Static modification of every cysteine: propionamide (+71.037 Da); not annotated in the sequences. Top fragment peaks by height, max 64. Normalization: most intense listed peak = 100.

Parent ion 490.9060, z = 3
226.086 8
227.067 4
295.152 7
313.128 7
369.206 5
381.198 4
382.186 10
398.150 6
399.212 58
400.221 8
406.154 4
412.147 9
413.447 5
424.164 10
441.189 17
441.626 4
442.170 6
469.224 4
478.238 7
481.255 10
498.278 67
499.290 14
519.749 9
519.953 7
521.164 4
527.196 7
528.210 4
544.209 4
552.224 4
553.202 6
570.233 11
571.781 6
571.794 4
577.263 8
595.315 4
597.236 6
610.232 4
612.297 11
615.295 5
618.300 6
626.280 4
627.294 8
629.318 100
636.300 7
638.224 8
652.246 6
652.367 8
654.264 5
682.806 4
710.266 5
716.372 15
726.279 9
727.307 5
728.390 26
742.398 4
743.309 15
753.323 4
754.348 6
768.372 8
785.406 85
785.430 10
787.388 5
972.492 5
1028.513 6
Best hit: AQENGWGVMVSHR (very high, 99%)
Mods: none | Elemental formula: C62H95N21O19S | Calculated mass: 1469.6834 Da | Precursor mass error: +8.7 ppm | Intensity explained: 59% | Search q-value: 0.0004 | Source protein: Gamma-enolase (ENO2, P09104) | Taxon: Homo sapiens | Neutral mass: 1469.696 Da | Order not shown by the fragments: A1-Q2, G5-W6, S11-R13
Fragment ions: 295.152 y2-NH3 | 381.198 y3-H2O | 382.186 y3-NH3 | 399.212 y3 | 481.255 y4-NH3 | 498.278 y4 | 571.781 y10++ | 612.297 y5-NH3 | 627.294 y11-H2O++ | 629.318 y5 | 636.300 y11++ | 726.279 b7-NH3 | 728.390 y6 | 743.309 b7 | 768.372 y7-NH3 | 785.406 y7 | 1028.513 y9

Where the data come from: This one is from Homo sapiens. Sample conditions: material: cerebral cortex; clinical group: Alzheimer disease; extract: sarkosyl-insoluble fraction. The sample was digested using trypsin. Measured on timsTOF Pro.